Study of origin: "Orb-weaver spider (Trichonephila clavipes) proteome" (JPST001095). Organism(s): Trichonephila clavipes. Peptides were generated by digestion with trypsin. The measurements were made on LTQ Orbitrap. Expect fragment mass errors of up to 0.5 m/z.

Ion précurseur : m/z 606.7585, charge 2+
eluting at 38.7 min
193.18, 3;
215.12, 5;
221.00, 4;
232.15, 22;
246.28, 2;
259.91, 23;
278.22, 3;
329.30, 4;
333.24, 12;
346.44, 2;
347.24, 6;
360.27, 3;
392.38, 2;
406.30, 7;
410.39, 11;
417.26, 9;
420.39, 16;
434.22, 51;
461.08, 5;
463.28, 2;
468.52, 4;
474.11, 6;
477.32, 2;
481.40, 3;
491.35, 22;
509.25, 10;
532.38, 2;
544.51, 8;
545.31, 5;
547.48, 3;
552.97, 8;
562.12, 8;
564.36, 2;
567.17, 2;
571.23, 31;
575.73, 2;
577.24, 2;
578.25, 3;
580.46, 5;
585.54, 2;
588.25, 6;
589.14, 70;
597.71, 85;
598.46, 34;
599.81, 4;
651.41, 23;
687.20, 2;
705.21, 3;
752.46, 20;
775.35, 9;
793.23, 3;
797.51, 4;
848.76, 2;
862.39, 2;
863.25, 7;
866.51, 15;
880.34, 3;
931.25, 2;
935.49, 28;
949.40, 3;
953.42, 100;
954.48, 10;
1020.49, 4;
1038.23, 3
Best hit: C(cam)VSNTC(cam)ASSAR
Reliability: 99%
Lower-ranked matches: nothing close
Modifications: carbamidomethylation on C1 and carbamidomethylation on C6
Chemical formula: C44H77N17O19S2
Precursor mass error: +0.1 ppm
Share of listed intensity explained: 51%
Bond coverage: 8 of 10
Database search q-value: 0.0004
From protein: Uncharacterized protein (NCL1_37702, A0A8X6WEQ1)
Residues: 164-174
Species: Trichonephila clavipes
Residues whose order the peaks leave open: C1-V2, A10-R11
Fragment ions:
193.18, 3 (n/a);
215.12, 5 (n/a);
221.00, 4 (n/a);
232.15, 22 (a2);
246.28, 2 (y2);
259.91, 23 (n/a);
278.22, 3 (n/a);
329.30, 4 (b3-H2O);
333.24, 12 (y3);
346.44, 2 (n/a);
347.24, 6 (b3);
360.27, 3 (n/a);
392.38, 2 (n/a);
406.30, 7 (n/a);
410.39, 11 (n/a);
417.26, 9 (n/a);
420.39, 16 (y4);
434.22, 51 (n/a);
461.08, 5 (n/a);
463.28, 2 (n/a);
468.52, 4 (n/a);
474.11, 6 (n/a);
477.32, 2 (n/a);
481.40, 3 (n/a);
491.35, 22 (y5);
509.25, 10 (n/a);
532.38, 2 (n/a);
544.51, 8 (n/a);
545.31, 5 (n/a);
547.48, 3 (n/a);
552.97, 8 (n/a);
562.12, 8 (n/a);
564.36, 2 (n/a);
567.17, 2 (n/a);
571.23, 31 (n/a);
575.73, 2 (n/a);
577.24, 2 (n/a);
578.25, 3 (n/a);
580.46, 5 (n/a);
585.54, 2 (n/a);
588.25, 6 (n/a);
589.14, 70 (n/a);
597.71, 85 (precursor-H2O++);
598.46, 34 (n/a);
599.81, 4 (n/a);
651.41, 23 (y6);
687.20, 2 (n/a);
705.21, 3 (n/a);
752.46, 20 (y7);
775.35, 9 (b7-H2O);
793.23, 3 (n/a);
797.51, 4 (n/a);
848.76, 2 (n/a);
862.39, 2 (b8-H2O);
863.25, 7 (n/a);
866.51, 15 (y8);
880.34, 3 (b8);
931.25, 2 (n/a);
935.49, 28 (y9-H2O);
949.40, 3 (b9-H2O);
953.42, 100 (y9);
954.48, 10 (y9 M+1);
1020.49, 4 (b10-H2O);
1038.23, 3 (n/a)